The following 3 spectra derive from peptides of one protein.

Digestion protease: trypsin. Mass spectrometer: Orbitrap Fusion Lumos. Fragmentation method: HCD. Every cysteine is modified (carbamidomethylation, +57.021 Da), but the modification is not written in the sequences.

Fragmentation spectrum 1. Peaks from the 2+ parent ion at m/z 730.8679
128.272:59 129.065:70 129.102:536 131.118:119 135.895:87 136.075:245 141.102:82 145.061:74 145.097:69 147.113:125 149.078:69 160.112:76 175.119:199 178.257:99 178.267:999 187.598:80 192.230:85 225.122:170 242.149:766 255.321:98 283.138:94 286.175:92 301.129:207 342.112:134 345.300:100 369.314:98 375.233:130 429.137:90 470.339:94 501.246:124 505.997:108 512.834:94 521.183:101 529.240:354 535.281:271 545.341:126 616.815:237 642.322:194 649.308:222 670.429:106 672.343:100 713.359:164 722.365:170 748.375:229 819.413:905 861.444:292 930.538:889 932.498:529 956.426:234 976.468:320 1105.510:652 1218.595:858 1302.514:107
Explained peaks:
immonium Y 136.075
y1+ 175.119
a4+ 501.246
b4+ 529.240
y9++ 535.281
y10++ 616.815
b5+ 642.322
y5+ 649.308
b6+ 713.359
y6+ 748.375
y7+ 819.413
y8+ 932.498
Proposed peptide: LDYHIAVQNMTR (99%)

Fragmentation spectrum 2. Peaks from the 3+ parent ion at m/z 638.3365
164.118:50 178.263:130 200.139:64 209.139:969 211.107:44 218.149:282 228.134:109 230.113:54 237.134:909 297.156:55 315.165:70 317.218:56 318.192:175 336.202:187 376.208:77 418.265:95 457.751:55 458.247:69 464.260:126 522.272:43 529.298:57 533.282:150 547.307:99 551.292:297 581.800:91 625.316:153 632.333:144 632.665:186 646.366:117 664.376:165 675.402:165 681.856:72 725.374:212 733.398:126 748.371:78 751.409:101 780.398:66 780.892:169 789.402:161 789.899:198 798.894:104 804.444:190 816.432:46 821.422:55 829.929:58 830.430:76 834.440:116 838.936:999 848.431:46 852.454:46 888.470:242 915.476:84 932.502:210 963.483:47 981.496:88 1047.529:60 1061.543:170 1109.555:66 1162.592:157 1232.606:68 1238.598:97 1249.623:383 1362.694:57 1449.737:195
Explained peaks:
y2-H2O+ 200.139
a2+ 209.139
y2+ 218.149
int VQ 228.134
b2+ 237.134
int VQS-H2O 297.156
int VQS 315.165
y3+ 317.218
b3-H2O+ 318.192
b3+ 336.202
b7++ 376.208
y4+ 418.265
y8-H2O++ 457.751
b4+ 464.260
y9-H2O++ 522.272
y5-H2O+ 529.298
b5-H2O+ 533.282
y5+ 547.307
b5+ 551.292
y10++ 581.800
y11++ 625.316
parent-H2O+++ 632.333
parent-NH3+++ 632.665
b6-H2O+ 646.366
b6+ 664.376
y6+ 675.402
y12++ 681.856
y13++ 725.374
b7-H2O+ 733.398
b13++ 748.371
b7+ 751.409
y14-H2O++ 780.398
y14-NH3++ 780.892
y14++ 789.402
y14++ isotope 789.899
b14++ 798.894
y7+ 804.444
y15-H2O++ 829.929
y15-NH3++ 830.430
b8-H2O+ 834.440
y15++ 838.936
b15++ 848.431
b8+ 852.454
y16++ 888.470
y8-NH3+ 915.476
y8+ 932.502
b9-H2O+ 963.483
b9+ 981.496
y9+ 1061.543
b10+ 1109.555
y10+ 1162.592
y11-NH3+ 1232.606
b11+ 1238.598
y11+ 1249.623
y13+ 1449.737
Proposed peptide: HVVQSISTEQEKETVAK (99%)

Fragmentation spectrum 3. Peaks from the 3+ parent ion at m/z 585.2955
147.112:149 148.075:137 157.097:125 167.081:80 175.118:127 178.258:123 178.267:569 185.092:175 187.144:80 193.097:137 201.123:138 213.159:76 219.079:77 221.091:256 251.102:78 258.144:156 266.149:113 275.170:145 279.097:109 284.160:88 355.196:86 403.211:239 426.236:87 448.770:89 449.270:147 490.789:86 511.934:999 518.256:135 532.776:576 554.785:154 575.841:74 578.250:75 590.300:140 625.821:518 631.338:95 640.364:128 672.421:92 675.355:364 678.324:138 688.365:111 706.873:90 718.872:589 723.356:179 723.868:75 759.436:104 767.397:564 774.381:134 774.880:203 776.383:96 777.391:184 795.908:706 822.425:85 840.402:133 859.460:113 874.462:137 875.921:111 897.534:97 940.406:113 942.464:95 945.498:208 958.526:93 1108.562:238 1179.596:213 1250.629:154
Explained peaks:
y1+ 147.112
int PS-CO 157.097
int PS-H2O 167.081
int PS 185.092
a2+ 193.097
b2+ 221.091
y2-NH3+ 258.144
int PSV-H2O 266.149
y2+ 275.170
int PSV 284.160
int PSVA 355.196
int PSVAA 426.236
y14+++ 511.934
y4+ 518.256
y9++ 554.785
y10++ 590.300
y11++ 625.821
y5+ 631.338
y12++ 675.355
y13++ 718.872
y6+ 759.436
y14++ 767.397
y15++ 795.908
y7+ 874.462
y8+ 945.498
y9+ 1108.562
y10+ 1179.596
y11+ 1250.629
Proposed peptide: YGPSVAAYADKINEQK (99%)

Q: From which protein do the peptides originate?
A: ATP synthase subunit b (ATP5PB, A0A096N2L0, Papio anubis).

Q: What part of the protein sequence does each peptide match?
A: YGPSVAAYADKINEQK (116-131), LDYHIAVQNMTR (197-208), HVVQSISTEQEKETVAK (222-238).

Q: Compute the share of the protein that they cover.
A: They cover 45 of 256 residues (18%).